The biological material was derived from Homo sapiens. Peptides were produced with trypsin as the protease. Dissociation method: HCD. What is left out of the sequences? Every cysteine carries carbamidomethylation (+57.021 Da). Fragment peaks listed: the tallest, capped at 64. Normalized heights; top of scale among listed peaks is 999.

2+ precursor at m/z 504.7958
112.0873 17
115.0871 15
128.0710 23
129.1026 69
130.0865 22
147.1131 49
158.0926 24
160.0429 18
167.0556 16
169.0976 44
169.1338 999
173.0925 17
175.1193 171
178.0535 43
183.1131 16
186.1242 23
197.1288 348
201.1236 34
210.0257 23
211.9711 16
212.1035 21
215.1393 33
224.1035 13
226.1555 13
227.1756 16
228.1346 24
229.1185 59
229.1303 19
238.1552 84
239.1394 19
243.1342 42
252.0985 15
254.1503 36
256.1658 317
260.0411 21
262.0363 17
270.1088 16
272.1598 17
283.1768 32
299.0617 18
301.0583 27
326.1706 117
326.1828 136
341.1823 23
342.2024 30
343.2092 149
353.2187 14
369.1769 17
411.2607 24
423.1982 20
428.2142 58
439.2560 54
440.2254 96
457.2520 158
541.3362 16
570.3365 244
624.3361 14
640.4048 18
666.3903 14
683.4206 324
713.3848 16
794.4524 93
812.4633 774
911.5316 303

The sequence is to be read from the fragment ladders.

The precursor ion (m/z 504.7958, charge 2+) has a neutral mass of 1007.577 Da.

Stepping through the y ions from the C-terminus, beginning from water plus a proton (19.018):
y1 175.1193: +156.1015 = R
y3 343.2092: +168.0899 = a gap that may be A + P (this step gives no order)
y4 457.2520: +114.0428 = N
y5 570.3365: +113.0845 = L/I
y6 683.4206: +113.0841 = L/I
y7 812.4633: +129.0427 = E
y8 911.5316: +99.0683 = V
Whole peptide (MH+) minus the last y ion: 97.05 = P

Reading from the N-terminal end, the b series starts at a proton (1.007):
b2 197.1288: +196.1215 = a gap that may be P + V (this step gives no order)
b3 326.1706: +129.0418 = E
b4 439.2560: +113.0854 = L/I

Combined: PVELLN<168.0899>R. These steps give only the mass of each gap. Mass does not tell L from I, so L stands for either.

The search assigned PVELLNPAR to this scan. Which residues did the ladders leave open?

The gap of 168.0899 is PA, calculated 168.090.
Total: 1007.576 Da calculated, 1007.577 Da from the precursor.

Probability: 99%
Annotation: 175.1193 [y1], 343.2092 [y3], 457.2520 [y4], 229.1303 [y4^2], 570.3365 [y5], 683.4206 [y6], 812.4633 [y7], 911.5316 [y8], 197.1288 [b2], 326.1706 [b3], 439.2560 [b4], 158.0926 [y1-NH3], 326.1828 [y3-NH3], 440.2254 [y4-NH3], 794.4524 [y7-H2O], 169.1338 [a2], 411.2607 [a4], 169.0976 [PA internal], 201.1236 [VE-CO internal], 212.1035 [NP internal], 215.1393 [EL-CO internal], 227.1756 [LL internal], 228.1346 [LN internal], 229.1185 [VE internal], 243.1342 [EL internal], 342.2024 [VEL internal], 112.0873 [imm. R-NH3]